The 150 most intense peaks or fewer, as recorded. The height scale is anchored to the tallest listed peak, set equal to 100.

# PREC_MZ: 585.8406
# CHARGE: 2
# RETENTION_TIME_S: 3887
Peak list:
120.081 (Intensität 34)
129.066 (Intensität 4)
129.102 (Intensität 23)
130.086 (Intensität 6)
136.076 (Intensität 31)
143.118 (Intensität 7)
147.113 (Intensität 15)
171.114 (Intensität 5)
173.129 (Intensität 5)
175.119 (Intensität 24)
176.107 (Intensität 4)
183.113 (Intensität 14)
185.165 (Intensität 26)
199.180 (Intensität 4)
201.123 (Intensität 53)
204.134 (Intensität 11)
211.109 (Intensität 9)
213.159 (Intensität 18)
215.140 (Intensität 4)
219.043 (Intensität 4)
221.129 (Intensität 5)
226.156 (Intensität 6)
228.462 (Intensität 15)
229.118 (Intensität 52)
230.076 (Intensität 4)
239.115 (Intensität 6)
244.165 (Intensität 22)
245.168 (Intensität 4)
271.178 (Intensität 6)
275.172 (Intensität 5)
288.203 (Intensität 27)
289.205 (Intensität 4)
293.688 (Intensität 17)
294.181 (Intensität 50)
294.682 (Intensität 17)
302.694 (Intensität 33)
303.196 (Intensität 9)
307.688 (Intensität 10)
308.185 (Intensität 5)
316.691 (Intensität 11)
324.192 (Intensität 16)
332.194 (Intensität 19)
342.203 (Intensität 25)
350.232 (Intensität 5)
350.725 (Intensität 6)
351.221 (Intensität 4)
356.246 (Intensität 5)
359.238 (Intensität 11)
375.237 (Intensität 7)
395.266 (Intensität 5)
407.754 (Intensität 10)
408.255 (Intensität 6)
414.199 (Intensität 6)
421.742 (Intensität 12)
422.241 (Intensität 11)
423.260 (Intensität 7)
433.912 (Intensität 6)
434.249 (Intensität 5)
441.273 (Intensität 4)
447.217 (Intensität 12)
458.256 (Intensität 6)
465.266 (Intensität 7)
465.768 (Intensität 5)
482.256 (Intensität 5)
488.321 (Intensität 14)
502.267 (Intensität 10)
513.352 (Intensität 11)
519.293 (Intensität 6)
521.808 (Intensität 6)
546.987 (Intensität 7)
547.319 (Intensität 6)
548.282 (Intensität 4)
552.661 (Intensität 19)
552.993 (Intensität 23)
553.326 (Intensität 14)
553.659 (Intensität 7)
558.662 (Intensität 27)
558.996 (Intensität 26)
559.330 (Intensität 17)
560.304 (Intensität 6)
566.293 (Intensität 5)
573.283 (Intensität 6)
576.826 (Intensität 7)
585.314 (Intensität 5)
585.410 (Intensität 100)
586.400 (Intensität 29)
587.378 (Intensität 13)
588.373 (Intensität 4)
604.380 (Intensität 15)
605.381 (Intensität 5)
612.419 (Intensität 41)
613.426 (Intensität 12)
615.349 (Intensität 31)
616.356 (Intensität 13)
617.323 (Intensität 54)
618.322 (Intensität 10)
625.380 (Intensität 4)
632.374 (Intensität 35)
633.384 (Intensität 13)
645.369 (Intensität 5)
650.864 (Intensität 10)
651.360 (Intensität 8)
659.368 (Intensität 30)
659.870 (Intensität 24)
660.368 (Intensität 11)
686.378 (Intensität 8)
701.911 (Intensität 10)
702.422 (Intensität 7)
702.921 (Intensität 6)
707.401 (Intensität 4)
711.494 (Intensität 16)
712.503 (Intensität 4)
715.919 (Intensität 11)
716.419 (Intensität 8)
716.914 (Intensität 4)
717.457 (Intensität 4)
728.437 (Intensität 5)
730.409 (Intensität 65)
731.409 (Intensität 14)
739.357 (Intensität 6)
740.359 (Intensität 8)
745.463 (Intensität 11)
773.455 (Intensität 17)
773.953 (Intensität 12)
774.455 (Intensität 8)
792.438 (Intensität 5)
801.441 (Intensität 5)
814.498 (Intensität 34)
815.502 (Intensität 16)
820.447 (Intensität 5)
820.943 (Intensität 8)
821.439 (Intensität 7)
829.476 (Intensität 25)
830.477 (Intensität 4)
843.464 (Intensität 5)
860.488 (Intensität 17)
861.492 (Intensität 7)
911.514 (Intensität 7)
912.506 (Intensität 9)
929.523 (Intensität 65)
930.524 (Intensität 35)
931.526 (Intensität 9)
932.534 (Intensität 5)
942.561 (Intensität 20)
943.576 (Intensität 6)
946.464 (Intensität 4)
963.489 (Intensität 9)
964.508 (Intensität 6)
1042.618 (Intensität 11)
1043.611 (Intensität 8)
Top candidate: EVLVLGLDGAGK - confident
Calculated mass: 1169.6656 Da
Error: +0.9 ppm
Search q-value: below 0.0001
Source protein: ADP-ribosylation factor-like protein 10 (ARL10, Q8N8L6)
Protein positions: 79-90
Order not fixed by the main ion series: E1-V2
Explained peaks:
147.113  y1 +K
204.134  y2 +G
275.172  y3 +A
332.194  y4 +G
447.217  y5 +D
560.304  y6 +L
617.323  y7 +G
730.409  y8 +L
829.476  y9 +V
942.561  y10 +L
229.118  b2 +EV
342.203  b3 +L
441.273  b4 +V
129.102  y1-H2O
130.086  y1-NH3
211.109  b2-H2O
324.192  b3-H2O
423.260  b4-H2O
201.123  a2
618.322  y7 iso1
731.409  y8 iso1
830.477  y9 iso1

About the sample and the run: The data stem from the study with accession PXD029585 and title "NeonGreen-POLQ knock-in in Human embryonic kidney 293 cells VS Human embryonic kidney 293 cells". Origin (species): Homo sapiens. The sample: strain: HEK-293T; material: nuclear extract; extract: mNeonGreen-Trap immunoprecipitation. Protease: trypsin. Mass spectrometer: Orbitrap Exploris 480. Fragmentation method: HCD.